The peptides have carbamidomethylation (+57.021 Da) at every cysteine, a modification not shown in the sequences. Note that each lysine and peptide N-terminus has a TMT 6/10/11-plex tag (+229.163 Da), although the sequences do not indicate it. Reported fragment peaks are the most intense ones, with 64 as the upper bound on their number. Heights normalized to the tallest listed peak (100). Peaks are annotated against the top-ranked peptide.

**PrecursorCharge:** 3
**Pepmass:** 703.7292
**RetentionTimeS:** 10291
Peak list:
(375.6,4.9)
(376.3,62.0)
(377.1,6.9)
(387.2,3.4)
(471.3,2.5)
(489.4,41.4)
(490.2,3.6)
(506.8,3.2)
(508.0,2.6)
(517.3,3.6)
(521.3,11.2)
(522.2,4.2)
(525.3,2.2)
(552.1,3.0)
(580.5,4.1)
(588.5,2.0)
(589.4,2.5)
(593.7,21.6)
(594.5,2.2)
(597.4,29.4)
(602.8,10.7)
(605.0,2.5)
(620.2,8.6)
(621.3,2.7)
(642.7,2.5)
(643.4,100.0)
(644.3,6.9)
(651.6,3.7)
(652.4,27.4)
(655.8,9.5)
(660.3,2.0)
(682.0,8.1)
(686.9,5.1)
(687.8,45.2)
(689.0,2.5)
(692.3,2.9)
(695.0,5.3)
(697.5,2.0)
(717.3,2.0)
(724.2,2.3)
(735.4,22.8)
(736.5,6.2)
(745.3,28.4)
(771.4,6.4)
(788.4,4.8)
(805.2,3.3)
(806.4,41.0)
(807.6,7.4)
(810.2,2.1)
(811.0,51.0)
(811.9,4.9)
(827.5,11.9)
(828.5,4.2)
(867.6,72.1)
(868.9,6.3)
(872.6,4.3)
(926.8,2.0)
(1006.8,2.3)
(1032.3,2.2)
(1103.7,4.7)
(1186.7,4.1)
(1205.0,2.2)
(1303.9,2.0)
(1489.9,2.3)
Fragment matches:
376.3: y1 +K
489.4: y2 +L
620.2: y3 +M
735.4: y4 +N[+0.9840]
806.4: y5 +A
771.4: b5
872.6: b6 +T
602.8: b9²⁺ +CAT
652.4: b10²⁺ +V
687.8: b11²⁺ +A
745.3: b12²⁺ +N[+0.9840]
811.0: b13²⁺ +M
867.6: b14²⁺ +L
471.3: y2-H2O
525.3: b3-H2O
593.7: b9-H2O²⁺
643.4: b10-H2O²⁺
377.1: y1+i
490.2: y2+i
621.3: y3+i
Sequences that fit:
* SLLDLTCATVAN[+0.9840]MLK (99%)
Elemental formula: C86[13C]8H163N19[15N]2O28S2; Monoisotopic mass: 2108.1627 Da; Error: +1.5 ppm; Matched intensity: 73%

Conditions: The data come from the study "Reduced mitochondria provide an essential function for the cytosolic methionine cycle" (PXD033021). The biological material was derived from Paratrimastix pyriformis. Recorded for this sample: material: cells; tmt channels: differential centrifugation subcellular fractions (LOPIT). enzyme=trypsin. How were the spectra acquired? On Orbitrap Fusion, using CID. Expect fragment mass errors of up to 0.5 m/z.